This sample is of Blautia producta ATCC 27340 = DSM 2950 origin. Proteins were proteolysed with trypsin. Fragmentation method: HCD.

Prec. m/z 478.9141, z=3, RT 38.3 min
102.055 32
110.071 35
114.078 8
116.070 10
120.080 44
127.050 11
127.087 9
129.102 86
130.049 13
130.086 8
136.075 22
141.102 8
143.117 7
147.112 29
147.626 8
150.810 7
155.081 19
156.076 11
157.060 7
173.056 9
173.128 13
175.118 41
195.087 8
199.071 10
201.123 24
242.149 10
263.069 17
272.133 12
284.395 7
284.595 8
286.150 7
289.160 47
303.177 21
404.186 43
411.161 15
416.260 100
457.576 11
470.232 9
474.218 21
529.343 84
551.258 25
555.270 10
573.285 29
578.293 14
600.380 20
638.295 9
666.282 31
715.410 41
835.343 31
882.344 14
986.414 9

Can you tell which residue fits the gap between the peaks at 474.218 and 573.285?
Spacing 99.067 -> valine (V), residue mass 99.068.

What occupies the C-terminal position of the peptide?
R, that is, arginine.

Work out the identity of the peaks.
y1 = 175.118, y2 = 303.177, y3 = 416.260, y4 = 529.343, y5 = 600.380, y6 = 715.410, b4 = 474.218, b5 = 573.285, b7 = 835.343, y2-NH3 = 286.150, b5-H2O = 555.270, parent-CH4SO(3+) = 457.576, Imm-E = 102.055

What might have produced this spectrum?
SKEEVM[+15.9949]DAIIQR [0.98]

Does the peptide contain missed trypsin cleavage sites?
The number of missed sites is 1: after K2.

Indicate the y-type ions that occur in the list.
y1, y2, y3, y4, y5 and y6.

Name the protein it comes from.
HTH-type transcriptional repressor KstR2 (kstR2_2, A0A4P6M4E3), residues 52 to 63 (shared; other genes: 1).